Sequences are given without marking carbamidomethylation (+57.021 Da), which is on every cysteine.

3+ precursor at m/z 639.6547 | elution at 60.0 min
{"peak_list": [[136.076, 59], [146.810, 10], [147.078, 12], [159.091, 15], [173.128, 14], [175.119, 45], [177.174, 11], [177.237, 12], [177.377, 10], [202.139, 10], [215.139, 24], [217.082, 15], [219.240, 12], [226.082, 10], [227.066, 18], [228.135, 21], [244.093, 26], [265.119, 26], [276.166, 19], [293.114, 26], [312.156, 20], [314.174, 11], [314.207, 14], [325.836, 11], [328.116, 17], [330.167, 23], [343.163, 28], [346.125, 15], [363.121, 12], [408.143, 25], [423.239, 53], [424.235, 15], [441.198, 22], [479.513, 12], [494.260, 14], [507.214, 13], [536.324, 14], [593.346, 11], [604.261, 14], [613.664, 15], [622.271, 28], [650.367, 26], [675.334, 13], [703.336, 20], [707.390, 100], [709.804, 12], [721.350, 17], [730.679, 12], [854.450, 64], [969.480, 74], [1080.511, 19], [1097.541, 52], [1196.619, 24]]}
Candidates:
#1 YEDTLVVQDFGNIFTR, very strong, 99%
Calculated mass: 1915.9316 Da; Precursor mass error: +5.6 ppm; Matched intensity: 75%; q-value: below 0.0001; Measured neutral mass: 1915.942 Da; Residues the ladder does not order: Y1-E2, T4-L5
Fragment ions:
y1	175.119
y2	276.166
y3	423.239
y4	536.324
y5	650.367
y6	707.390
y7	854.450
y8	969.480
y9	1097.541
y10	1196.619
b2	293.114
b3	408.143
b5	622.271
b6	721.350
y9-NH3	1080.511
b5-H2O	604.261
b6-H2O	703.336
a2	265.119
int. TL	215.139
int. DT	217.082
int. VQ	228.135
int. QD	244.093
int. DTL-H2O	312.156
int. TLV	314.207
int. EDT-H2O	328.116
int. DTL	330.167
int. VQD	343.163
int. EDT	346.125
imm Y	136.076

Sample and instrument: The sample under study is from Mus musculus. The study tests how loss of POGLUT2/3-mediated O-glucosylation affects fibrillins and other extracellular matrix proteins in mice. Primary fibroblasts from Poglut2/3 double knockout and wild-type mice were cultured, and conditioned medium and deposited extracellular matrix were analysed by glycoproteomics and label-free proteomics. For digestion, trypsin was used. Recorded with HCD fragmentation (instrument: Q Exactive).